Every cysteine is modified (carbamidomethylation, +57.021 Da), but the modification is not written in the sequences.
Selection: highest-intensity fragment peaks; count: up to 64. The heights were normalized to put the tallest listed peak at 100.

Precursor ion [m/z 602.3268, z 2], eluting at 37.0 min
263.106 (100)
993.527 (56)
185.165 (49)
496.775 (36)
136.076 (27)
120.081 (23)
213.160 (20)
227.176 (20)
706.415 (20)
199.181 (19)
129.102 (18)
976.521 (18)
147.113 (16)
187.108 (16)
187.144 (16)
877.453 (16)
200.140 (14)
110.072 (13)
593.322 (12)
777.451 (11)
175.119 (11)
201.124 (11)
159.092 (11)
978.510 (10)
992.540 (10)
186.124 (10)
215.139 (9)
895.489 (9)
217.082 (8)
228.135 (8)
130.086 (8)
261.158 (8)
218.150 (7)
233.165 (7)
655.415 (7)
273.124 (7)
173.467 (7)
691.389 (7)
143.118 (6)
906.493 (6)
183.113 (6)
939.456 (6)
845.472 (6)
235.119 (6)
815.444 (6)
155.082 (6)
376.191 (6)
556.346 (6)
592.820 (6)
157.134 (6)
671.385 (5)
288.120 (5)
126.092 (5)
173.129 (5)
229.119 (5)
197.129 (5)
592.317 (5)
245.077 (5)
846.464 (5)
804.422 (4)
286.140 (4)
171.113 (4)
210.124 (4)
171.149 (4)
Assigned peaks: 120.081 (imm(F)), 175.119 (y1), 200.140 (a2), 210.124 (b2-H2O), 228.135 (b2), 593.322 (p-H2O++), 691.389 (y6), 877.453 (y8), 976.521 (y9)
Interpretation: QVVGEFAANIR (0.90)
Mods: none | Monoisotopic mass: 1202.6408 Da | Cleavages seen: 4 of 10 | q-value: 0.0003 | Measured neutral mass: 1202.639 Da

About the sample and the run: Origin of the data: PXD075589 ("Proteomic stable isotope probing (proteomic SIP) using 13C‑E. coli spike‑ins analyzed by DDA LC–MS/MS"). Recorded for this sample: organism: mouse gut microbiome with Escherichia coli spike-in; material: feces peptides spiked with E. coli peptides; treatment: 13C-labeled E. coli peptide spike-in; dose: 2 atom% 13C. Digestion: trypsin. The measurements used Orbitrap Fusion as the mass spectrometer and HCD for fragmentation.